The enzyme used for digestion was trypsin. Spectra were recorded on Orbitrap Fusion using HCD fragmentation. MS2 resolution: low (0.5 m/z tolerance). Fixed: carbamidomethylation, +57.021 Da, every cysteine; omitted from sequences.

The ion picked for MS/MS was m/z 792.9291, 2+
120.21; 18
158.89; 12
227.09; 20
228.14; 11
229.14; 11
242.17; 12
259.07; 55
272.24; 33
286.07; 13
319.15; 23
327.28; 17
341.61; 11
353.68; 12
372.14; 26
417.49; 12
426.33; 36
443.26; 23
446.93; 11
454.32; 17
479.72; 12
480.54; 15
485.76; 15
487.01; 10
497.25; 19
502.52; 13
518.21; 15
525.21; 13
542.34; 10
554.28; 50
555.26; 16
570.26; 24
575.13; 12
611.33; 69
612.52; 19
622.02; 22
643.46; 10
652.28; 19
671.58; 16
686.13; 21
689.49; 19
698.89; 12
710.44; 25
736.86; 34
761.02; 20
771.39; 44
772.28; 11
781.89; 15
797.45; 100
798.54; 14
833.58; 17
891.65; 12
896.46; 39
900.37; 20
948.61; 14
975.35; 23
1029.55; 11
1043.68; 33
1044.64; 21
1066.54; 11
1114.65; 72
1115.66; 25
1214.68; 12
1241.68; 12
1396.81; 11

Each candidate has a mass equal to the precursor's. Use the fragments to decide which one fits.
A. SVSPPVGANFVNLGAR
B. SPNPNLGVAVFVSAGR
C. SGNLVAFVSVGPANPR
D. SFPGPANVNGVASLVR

Option C, SGNLVAFVSVGPANPR. Count of matched b and y ions: 1 for A, 1 for B, 12 for C and 2 for D.

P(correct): 99%
Peaks accounted for:
- imm(F), 120.21
- b3-NH3, 242.17
- b3, 259.07
- y2, 272.24
- b4, 372.14
- a5, 443.26
- b5-NH3, 454.32
- b6-NH3, 525.21
- b6, 542.34
- y5, 554.28
- y5 13C, 555.26
- y6, 611.33
- y6 13C, 612.52
- b7, 689.49
- y7, 710.44
- b8-NH3, 771.39
- b8-NH3 13C, 772.28
- y8, 797.45
- y8 13C, 798.54
- y9, 896.46
- y10, 1043.68
- y10 13C, 1044.64
- y11, 1114.65
- y11 13C, 1115.66